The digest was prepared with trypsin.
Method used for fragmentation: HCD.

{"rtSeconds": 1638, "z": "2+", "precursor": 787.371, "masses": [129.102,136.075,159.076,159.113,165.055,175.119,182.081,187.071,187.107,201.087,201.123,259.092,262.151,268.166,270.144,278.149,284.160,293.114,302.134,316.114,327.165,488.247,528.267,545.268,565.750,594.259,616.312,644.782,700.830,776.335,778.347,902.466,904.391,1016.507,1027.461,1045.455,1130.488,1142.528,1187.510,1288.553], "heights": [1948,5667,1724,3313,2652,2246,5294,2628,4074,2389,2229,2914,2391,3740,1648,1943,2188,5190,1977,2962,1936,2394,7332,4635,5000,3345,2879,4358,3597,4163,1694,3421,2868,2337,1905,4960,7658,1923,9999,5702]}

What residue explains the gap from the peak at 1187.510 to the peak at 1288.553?
The peaks are 101.043 apart, matching threonine (T) with residue mass 101.048.

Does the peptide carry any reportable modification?
The answer is yes: carbamidomethylation on C9 and deamidation on Q13.

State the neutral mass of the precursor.
The expression (m/z − 1.00728) × 2 evaluates to 1572.727 Da.

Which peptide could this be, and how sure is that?
VSVTGPEQC[Carbamidomethyl]AGPQ[Deamidated]SR
Assignment confidence: very high, 98%

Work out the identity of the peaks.
y11 = 1187.510, y10 = 1130.488, y12 = 1288.553, y10(2+) = 565.750, y5 = 545.268, y12(2+) = 644.782, y7 = 776.335, b2 = 187.107, b3-H2O = 268.166, y11(2+) = 594.259, a2 = 159.113, y8 = 904.391, y4 = 488.247, y2 = 262.151, y1 = 175.119, int VT = 201.123, int TG = 159.076

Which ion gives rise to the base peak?
The identity of the m/z 1187.510 peak is y11: the last 11 residues (GPEQCAGPQSR), charge 1+.